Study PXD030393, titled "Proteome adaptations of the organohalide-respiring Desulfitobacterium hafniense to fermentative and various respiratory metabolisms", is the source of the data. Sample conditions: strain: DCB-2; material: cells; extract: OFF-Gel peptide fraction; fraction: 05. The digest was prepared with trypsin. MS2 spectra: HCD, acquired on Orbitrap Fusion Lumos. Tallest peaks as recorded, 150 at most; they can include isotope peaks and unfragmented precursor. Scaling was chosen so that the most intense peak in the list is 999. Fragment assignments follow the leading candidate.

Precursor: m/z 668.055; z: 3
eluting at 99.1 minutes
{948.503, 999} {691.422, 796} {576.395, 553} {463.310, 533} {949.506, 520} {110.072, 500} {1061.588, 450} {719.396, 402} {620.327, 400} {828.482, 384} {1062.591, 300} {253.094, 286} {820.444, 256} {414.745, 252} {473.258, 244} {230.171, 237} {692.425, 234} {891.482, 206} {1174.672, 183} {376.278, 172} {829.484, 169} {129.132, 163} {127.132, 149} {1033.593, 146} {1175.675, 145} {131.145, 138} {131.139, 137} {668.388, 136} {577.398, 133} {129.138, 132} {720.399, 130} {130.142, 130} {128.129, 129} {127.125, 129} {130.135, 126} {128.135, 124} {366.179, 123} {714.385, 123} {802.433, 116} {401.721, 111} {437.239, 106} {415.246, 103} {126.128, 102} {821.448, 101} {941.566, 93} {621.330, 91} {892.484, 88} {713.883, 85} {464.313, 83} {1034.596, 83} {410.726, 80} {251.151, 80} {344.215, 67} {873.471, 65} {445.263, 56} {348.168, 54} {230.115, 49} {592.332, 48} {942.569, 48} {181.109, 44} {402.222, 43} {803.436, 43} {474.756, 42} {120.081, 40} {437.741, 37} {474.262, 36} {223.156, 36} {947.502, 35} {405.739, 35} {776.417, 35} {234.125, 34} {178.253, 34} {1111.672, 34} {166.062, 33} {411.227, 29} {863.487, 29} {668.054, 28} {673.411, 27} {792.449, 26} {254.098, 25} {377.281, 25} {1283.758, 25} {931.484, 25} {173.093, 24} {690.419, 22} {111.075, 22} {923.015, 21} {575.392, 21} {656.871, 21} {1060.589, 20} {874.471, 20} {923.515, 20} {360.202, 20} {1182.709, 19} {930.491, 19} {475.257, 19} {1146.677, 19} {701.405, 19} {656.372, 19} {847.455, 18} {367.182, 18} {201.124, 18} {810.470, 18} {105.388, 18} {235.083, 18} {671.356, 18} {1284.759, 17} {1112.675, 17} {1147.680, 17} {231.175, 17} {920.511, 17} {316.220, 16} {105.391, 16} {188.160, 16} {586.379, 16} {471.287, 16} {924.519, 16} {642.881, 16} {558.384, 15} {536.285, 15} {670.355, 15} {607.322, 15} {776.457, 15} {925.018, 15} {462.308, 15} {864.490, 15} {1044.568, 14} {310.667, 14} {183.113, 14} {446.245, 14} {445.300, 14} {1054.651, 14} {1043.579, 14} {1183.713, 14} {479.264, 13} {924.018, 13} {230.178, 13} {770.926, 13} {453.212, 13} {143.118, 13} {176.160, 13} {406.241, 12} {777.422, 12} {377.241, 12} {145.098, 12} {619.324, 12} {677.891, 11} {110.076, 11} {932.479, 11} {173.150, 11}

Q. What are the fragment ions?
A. [(376.278, "y1"), (463.310, "y2"), (576.395, "y3"), (691.422, "y4"), (828.482, "y5"), (414.745, "y5^2"), (941.566, "y6"), (471.287, "y6^2"), (1054.651, "y7"), (1111.672, "y8"), (1182.709, "y9"), (1283.758, "y10"), (344.215, "b1"), (473.258, "b2"), (620.327, "b3"), (719.396, "b4"), (820.444, "b5"), (891.482, "b6"), (948.503, "b7"), (1061.588, "b8"), (1174.672, "b9"), (656.372, "b10^2"), (713.883, "b11^2"), (445.300, "y2-18"), (223.156, "y2-18^2"), (558.384, "y3-18"), (673.411, "y4-18"), (810.470, "y5-18"), (405.739, "y5-18^2"), (802.433, "b5-18"), (873.471, "b6-18"), (930.491, "b7-18"), (931.484, "b7-17"), (1043.579, "b8-18"), (1044.568, "b8-17"), (316.220, "a1"), (445.263, "a2"), (592.332, "a3"), (792.449, "a5"), (863.487, "a6"), (920.511, "a7"), (1033.593, "a8"), (1146.677, "a9"), (668.054, "precursor^3"), (145.098, "internal TA-28"), (173.093, "internal TA"), (183.113, "internal VT-18"), (201.124, "internal VT"), (230.115, "internal TAG"), (251.151, "internal LH"), (253.094, "internal HD"), (366.179, "internal LHD"), (453.212, "internal HDIS"), (479.264, "internal LLHD"), (110.072, "Imm-H"), (120.081, "Imm-F"), (230.171, "tag ion"), (126.128, "reporter"), (127.125, "reporter"), (127.132, "reporter"), (128.129, "reporter"), (128.135, "reporter"), (129.132, "reporter"), (129.138, "reporter"), (130.135, "reporter"), (130.142, "reporter"), (131.139, "reporter"), (131.145, "reporter"), (111.075, "Imm-H isotope"), (231.175, "tag ion isotope"), (254.098, "internal HD isotope"), (367.182, "internal LHD isotope"), (377.281, "y1 isotope"), (406.241, "y5-18^2 isotope"), (415.246, "y5^2 isotope"), (464.313, "y2 isotope"), (474.262, "b2 isotope"), (577.398, "y3 isotope"), (621.330, "b3 isotope"), (656.871, "b10^2 isotope"), (692.425, "y4 isotope"), (714.385, "b11^2 isotope"), (720.399, "b4 isotope"), (803.436, "b5-18 isotope"), (821.448, "b5 isotope"), (829.484, "y5 isotope"), (864.490, "a6 isotope"), (874.471, "b6-18 isotope"), (892.484, "b6 isotope"), (932.479, "b7-17 isotope"), (942.569, "y6 isotope"), (949.506, "b7 isotope"), (1034.596, "a8 isotope"), (1062.591, "b8 isotope"), (1112.675, "y8 isotope"), (1147.680, "a9 isotope"), (1175.675, "b9 isotope"), (1183.713, "y9 isotope"), (1284.759, "y10 isotope")]

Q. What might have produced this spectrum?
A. (+229.16)-NEFVTAGLLHDISK(+229.16)
ID confidence: very strong

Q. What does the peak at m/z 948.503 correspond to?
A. The m/z 948.503 peak is b7, meaning the first 7 residues (NEFVTAG), charge 1+.